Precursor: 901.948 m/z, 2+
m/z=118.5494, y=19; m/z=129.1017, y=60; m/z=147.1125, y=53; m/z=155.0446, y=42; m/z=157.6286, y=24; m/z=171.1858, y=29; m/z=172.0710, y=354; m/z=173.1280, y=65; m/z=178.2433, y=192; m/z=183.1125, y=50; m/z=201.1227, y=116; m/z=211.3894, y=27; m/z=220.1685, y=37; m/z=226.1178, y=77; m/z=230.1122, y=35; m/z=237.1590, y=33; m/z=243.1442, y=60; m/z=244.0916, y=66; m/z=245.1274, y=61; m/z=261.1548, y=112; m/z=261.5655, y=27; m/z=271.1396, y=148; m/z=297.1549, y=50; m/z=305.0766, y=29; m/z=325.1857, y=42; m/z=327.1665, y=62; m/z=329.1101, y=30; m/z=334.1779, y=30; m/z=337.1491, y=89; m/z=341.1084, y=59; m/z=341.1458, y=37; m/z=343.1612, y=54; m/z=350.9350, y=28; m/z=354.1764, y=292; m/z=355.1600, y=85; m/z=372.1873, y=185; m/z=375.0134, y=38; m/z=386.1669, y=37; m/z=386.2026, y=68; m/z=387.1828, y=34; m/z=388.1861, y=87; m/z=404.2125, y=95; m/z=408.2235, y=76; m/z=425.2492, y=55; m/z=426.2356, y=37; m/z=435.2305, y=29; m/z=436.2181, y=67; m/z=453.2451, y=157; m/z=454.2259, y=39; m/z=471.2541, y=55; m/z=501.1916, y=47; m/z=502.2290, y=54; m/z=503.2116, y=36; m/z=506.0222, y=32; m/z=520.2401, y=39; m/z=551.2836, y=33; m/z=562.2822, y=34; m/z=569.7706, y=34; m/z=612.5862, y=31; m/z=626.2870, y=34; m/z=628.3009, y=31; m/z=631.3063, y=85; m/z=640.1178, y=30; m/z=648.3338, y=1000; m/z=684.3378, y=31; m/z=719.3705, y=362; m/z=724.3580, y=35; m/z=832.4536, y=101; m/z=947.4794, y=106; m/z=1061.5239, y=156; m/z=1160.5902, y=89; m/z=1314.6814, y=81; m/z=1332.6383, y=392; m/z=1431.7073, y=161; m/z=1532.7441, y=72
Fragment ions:
147.1125	y1
261.1548	y2
404.2125	y3
551.2836	y4
648.3338	y5
719.3705	y6
832.4536	y7
947.4794	y8
1061.5239	y9
1160.5902	y10
1332.6383	y12
1431.7073	y13
1532.7441	y14
172.0710	b2
271.1396	b3
372.1873	b4
471.2541	b5
129.1017	y1-H2O
386.2026	y3-H2O
387.1828	y3-NH3
631.3063	y5-NH3
155.0446	b2-NH3
354.1764	b4-H2O
355.1600	b4-NH3
453.2451	b5-H2O
454.2259	b5-NH3
724.3580	b8-H2O
243.1442	a3
173.1280	VT-CO internal
183.1125	VT-H2O internal
201.1227	VT internal
245.1274	PF internal
343.1612	NDI internal
386.1669	GDVN internal
388.1861	PFE[+14.0157] internal
502.2290	PFE[+14.0157]N internal
Candidate peptides:
  GNVTVGDVNDIAPFE[+14.0157]NK (confidence 0.90)
Elemental formula: C78H123N21O28
Matched intensity: 74%

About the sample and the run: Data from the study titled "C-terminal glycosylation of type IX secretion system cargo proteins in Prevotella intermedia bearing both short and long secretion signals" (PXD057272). organism=Prevotella intermedia ATCC 25611 = DSM 20706. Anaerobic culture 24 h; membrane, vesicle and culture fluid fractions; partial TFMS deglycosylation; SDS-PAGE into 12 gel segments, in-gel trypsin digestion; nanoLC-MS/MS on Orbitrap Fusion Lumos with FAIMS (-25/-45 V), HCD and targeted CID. Sample conditions: strain: ATCC 25611; medium: brain-heart infusion and tryptic soy broth with hemin, vitamin K and cysteine; time: 24 h growth. Proteolysis was carried out with trypsin. MS/MS on Orbitrap Fusion Lumos, fragmentation by HCD.